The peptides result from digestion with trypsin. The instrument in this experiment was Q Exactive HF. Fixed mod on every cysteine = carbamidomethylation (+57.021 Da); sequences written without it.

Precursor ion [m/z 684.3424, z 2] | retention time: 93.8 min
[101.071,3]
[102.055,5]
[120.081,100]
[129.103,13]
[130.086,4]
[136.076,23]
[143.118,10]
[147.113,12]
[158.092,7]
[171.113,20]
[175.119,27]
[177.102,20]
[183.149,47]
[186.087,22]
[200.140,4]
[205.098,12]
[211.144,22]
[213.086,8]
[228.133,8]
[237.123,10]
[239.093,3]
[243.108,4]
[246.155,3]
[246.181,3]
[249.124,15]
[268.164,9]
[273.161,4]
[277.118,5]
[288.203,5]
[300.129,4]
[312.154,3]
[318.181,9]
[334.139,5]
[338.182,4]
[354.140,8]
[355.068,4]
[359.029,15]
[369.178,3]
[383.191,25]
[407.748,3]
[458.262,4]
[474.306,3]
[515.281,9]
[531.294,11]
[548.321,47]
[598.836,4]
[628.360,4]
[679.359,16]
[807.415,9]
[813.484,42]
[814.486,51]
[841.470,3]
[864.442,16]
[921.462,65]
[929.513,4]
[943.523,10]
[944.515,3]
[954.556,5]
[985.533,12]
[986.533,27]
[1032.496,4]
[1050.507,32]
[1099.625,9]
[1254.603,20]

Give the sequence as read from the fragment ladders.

Since the precursor at m/z 684.3424 has charge 2+, its neutral mass is 1366.670 Da.

y series, reading in from the C-terminus, initial value water plus a proton (19.018):
y1 175.119: +156.101 = R
y2 338.182: +163.063 = Y
y4 548.321: +210.139 = a mass that would fit L/I + P
y5 679.359: +131.038 = M
y6 807.415: +128.056 = Q
y7 864.442: +57.027 = G
y8 921.462: +57.020 = G
y9 1050.507: +129.045 = E
y11 1254.603: +204.096 = a mass that would fit F + G
Difference between MH+ and the last y ion: 113.07 = L/I

From the N-terminus, the b series, with one proton (1.007) as its origin:
b2 171.113: +170.106 = a mass that would fit A + V, or G + L/I
b3 318.181: +147.068 = F

The complement of y 1254.603 lies 57.03 from b 171.113: G

The steps fix LGFEGGQM[gap 210.139]YR, where a mass stands for residues that they leave open. Leu and Ile weigh the same, so both are written L.

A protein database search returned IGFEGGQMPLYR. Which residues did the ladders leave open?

210.139 = PL (calculated 210.137)
Calculated mass 1366.670 Da; observed 1366.670 Da.

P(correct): 99%
Peaks accounted for: imm. Q at 101.071 | imm. E at 102.055 | imm. F at 120.081 | imm. Y at 136.076 | a2 at 143.118 | y1-NH3 at 158.092 | b2 at 171.113 | y1 at 175.119 | int. GF-CO at 177.102 | int. PL-CO at 183.149 | int. GQ at 186.087 | int. GF at 205.098 | int. PL at 211.144 | int. GGQ at 243.108 | int. FE-CO at 249.124 | int. FE at 277.118 | b3 at 318.181 | int. GFE at 334.139 | y2 at 338.182 | y4-NH3 at 531.294 | y4 at 548.321 | y5 at 679.359 | y6 at 807.415 | y7 at 864.442 | y8 at 921.462 | y9-H2O at 1032.496 | y9 at 1050.507 | y11 at 1254.603
Probable co-eluting peptide: VAPLGDPIEVTVR (2+, m/z 683.39): b3 at 268.164 | y4 at 474.306 | y7 at 813.484 | y9 at 985.533